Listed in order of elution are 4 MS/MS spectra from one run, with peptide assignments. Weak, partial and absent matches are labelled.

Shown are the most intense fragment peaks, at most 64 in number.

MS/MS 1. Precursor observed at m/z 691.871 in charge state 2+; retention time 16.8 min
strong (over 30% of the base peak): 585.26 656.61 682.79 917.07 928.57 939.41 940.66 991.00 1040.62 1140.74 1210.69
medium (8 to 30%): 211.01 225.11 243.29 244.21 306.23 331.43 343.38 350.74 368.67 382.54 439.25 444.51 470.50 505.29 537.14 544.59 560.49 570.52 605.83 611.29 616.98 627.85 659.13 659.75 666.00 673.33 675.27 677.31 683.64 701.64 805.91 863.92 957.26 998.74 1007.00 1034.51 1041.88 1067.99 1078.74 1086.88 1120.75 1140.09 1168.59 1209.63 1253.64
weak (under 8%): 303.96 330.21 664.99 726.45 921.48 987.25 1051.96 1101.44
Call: TLGATPSKAEIASH
Estimated confidence: possible
Neutral mass: 1381.727 Da
Interpreted peaks: y2+ (243.29), y9+ (939.41), y10+ (1040.62), y12+ (1168.59), y12++ (585.26), b4+ (343.38), b5+ (444.51), b12+ (1140.74), y2-H2O+ (225.11), y9-H2O+ (921.48), b13-H2O+ (1209.63), b13-NH3+ (1210.69), precursor-H2O++ (682.79)

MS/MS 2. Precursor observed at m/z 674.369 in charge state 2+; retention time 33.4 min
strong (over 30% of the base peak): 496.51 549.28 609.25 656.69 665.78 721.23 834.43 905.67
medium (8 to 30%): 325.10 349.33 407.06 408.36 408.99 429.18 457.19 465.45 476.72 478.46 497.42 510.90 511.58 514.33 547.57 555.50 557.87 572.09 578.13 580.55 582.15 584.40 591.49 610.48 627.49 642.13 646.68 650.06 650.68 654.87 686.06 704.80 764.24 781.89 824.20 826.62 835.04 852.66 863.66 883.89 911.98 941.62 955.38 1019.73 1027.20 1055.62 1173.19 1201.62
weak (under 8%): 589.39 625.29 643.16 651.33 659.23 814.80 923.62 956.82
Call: GLGTNALATAAM(+15.99)LK
Estimated confidence: confident
From protein: DUF3842 family protein (ACWI_32130, A0A1F2PF92)
Protein positions: 33-46
Neutral mass: 1346.723 Da
Order not shown by the fragments: G1-L2, G3-T4, A8-T9, M12-L13
Interpreted peaks: y3+ (407.06), y4+ (478.46), y5+ (549.28), y7+ (721.23), y8+ (834.43), y9+ (905.67), y10+ (1019.73), y12++ (589.39), b6+ (514.33), b7+ (627.49), b11+ (941.62), b13+ (1201.62), b7-H2O+ (609.25), b11-H2O+ (923.62), precursor-H2O++ (665.78)

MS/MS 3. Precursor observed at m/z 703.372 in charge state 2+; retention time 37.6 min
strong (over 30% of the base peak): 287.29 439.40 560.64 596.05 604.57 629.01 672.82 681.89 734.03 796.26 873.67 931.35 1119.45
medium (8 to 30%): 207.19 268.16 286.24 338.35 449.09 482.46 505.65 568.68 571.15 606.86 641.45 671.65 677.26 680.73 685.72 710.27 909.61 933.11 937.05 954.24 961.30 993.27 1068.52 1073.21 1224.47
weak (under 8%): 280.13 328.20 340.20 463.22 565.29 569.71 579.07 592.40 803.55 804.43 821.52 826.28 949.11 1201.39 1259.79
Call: SQAPLIDLETYR
Estimated confidence: confident
From protein: Propanediol dehydratase medium subunit (pduD, A0A1F2PFP7)
Protein positions: 145-156
Neutral mass: 1404.729 Da
Order not shown by the fragments: S1-Q2, P4-L5, I6-E9, Y11-R12
Interpreted peaks: y2+ (338.35), y3+ (439.40), y7+ (909.61), y9++ (560.64), y10++ (596.05), b3+ (287.29), b6-H2O+ (592.40), b8-NH3+ (821.52)

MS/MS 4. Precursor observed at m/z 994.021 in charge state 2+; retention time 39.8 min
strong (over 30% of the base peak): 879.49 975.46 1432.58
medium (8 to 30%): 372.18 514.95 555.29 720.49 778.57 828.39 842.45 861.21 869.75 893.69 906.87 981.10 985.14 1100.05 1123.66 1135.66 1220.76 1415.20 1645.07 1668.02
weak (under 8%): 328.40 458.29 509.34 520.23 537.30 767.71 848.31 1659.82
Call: QTILVPEAELDEEPLYK
Estimated confidence: confident
From protein: Ribosome hibernation promoting factor (yvyD, A0A136WIR5)
Protein positions: 108-124
Neutral mass: 1986.027 Da
Order not shown by the fragments: Q1-T2, L4-V5, P6-A8, E9-L10, P14-K17
Interpreted peaks: y4+ (520.23), y6+ (778.57), y7+ (893.69), y9+ (1135.66), y12+ (1432.58), y14+ (1645.07), y15++ (879.49), b5+ (555.29), b5-H2O+ (537.30), b15-H2O+ (1659.82), precursor-H2O++ (985.14)

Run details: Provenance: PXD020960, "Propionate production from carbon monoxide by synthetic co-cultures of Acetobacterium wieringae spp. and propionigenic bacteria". The study covers Acetobacterium wieringae and Anaerotignum neopropionicum DSM 3847. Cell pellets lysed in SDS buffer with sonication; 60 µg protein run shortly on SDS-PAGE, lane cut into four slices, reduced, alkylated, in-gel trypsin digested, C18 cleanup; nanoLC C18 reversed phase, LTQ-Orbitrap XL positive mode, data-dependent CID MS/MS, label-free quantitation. The protease used was trypsin. Precursors were fragmented using CID. The fragment scans are low resolution (about ±0.5 m/z).